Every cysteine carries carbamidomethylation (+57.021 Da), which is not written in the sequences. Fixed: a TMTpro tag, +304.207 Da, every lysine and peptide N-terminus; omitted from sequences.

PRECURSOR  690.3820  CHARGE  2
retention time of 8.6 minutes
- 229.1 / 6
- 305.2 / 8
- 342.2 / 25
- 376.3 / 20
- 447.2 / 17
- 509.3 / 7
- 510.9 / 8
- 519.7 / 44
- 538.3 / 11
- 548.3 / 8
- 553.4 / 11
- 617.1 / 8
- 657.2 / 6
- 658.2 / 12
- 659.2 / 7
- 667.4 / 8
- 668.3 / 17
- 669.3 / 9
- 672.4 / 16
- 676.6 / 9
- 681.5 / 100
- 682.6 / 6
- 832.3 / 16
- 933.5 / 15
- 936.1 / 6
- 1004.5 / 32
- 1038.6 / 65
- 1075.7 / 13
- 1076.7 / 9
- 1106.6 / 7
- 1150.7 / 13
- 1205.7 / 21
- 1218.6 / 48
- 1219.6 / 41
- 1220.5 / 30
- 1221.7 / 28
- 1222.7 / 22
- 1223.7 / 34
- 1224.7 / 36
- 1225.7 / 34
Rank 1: AATGASGTNAVR (confidence 99%)
PTMs: only the fixed ones
Molecular formula: C50[13C]7H99N17[15N]2O20
Monoisotopic mass: 1378.7489 Da
Mass error: +0.4 ppm
Share of listed intensity explained: 32%
Source protein: Probable D-lactate dehydrogenase, mitochondrial (Ldhd, Q7TNG8)
Location: 168-179
Species: Mus musculus
Observed mass: 1378.749 Da
Specificity: one end was not made by the enzyme
Fragment ions: 376.3 (b1), 447.2 (b2), 548.3 (b3), 617.1 (y6), 658.2 (b5-H2O), 676.6 (b5), 681.5 (precursor-H2O(2+)), 832.3 (y9), 933.5 (y10), 1004.5 (y11), 1106.6 (b10), 1205.7 (b11)

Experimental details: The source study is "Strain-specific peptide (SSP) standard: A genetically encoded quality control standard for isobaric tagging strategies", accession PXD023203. Sampled organism(s): Mus musculus. Cleaved with trypsin. Acquired on Orbitrap Eclipse with CID. Expect fragment mass errors of up to 0.5 m/z.